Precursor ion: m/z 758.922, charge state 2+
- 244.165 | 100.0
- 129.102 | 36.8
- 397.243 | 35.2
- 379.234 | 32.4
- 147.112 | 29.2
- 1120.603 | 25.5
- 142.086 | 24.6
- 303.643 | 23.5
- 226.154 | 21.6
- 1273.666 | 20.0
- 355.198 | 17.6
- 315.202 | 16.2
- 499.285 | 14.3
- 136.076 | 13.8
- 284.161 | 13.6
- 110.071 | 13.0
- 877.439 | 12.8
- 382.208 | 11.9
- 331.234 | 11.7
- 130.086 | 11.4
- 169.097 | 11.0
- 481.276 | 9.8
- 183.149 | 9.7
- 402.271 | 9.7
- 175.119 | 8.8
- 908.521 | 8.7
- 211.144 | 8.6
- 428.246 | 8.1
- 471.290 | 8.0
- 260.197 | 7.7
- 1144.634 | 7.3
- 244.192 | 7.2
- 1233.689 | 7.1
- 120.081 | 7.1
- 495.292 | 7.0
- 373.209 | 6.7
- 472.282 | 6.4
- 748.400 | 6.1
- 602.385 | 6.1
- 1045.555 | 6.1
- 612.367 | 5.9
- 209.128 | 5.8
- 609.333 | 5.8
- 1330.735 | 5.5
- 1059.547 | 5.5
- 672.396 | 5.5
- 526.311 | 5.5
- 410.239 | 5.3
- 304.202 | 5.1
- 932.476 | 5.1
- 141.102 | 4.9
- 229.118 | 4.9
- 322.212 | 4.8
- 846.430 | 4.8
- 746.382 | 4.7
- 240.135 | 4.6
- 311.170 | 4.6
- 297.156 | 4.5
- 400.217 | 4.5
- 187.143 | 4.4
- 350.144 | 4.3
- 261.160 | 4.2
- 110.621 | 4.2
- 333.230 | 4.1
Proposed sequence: K[+58.0055]PLPDHVSIVEPK (prob. 75%)
Measured neutral mass: 1515.829 Da
Ions assigned: 147.11 y1, 244.17 y2, 373.21 y3, 472.28 y4, 672.40 y6, 908.52 y8, 1120.60 y10, 1233.69 y11, 1330.74 y12, 284.16 b2, 397.24 b3, 609.33 b5, 746.38 b6, 932.48 b8, 1045.56 b9, 1144.63 b10, 1273.67 b11, 129.10 y1-H2O, 130.09 y1-NH3, 226.15 y2-H2O, 355.20 y3-H2O, 379.23 b3-H2O, 183.15 internal-PL-CO, 211.14 internal-PL, 229.12 internal-VE, 350.14 internal-PDH, 110.07 Imm-H

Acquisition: Organisms in this study: Caenorhabditis elegans and Homo sapiens. Peptides were produced with trypsin as the protease. Fragmentation was carried out by HCD, with Q Exactive HF as the instrument.